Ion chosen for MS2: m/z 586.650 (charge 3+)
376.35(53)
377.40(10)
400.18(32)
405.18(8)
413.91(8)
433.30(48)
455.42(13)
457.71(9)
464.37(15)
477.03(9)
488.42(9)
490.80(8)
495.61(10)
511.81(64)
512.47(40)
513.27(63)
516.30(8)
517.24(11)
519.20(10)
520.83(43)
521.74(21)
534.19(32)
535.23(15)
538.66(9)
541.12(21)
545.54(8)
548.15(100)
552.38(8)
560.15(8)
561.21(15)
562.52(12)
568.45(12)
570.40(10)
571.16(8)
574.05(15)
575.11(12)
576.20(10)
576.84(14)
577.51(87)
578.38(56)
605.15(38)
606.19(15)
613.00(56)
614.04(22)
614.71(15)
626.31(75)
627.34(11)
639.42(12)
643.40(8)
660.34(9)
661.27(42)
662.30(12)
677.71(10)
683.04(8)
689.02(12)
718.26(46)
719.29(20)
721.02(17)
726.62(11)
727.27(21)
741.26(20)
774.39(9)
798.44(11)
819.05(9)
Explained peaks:
405.18,y3
464.37,b6^2
511.81,b7-18^2
516.30,y9^2
520.83,b7^2
534.19,y4
535.23,y4 isotope
577.51,b8^2
605.15,y5
606.19,y5 isotope
613.00,b9^2
718.26,y6
719.29,y6 isotope
727.27,b4
Proposed sequence: [+229.1629]-DWPVVTLIAEDDR
Est. probability: 0.90
PTMs: a TMT 6/10/11-plex tag on the N-terminus
Calculated monoisotopic mass: 1756.9199 Da
Matched intensity: 32%
Species: Homo sapiens
Neutral mass: 1756.928 Da
Residues whose order the peaks leave open: D1-V4, V5-T6, D11-R13

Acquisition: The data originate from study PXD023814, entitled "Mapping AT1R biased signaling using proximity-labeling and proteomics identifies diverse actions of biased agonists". The sample was sourced from Homo sapiens. Experimental condition: material: cells (streptavidin-enriched proximity-labeled proteins); genotype: doxycycline-inducible AT1R-APEX overexpression; extract: biotin-streptavidin enrichment; method: TMT multiplexed labeling, Orbitrap. The proteins underwent trypsin digestion. Fragmentation method: CID. Fragments were measured at unit resolution, so match them within 0.5 m/z.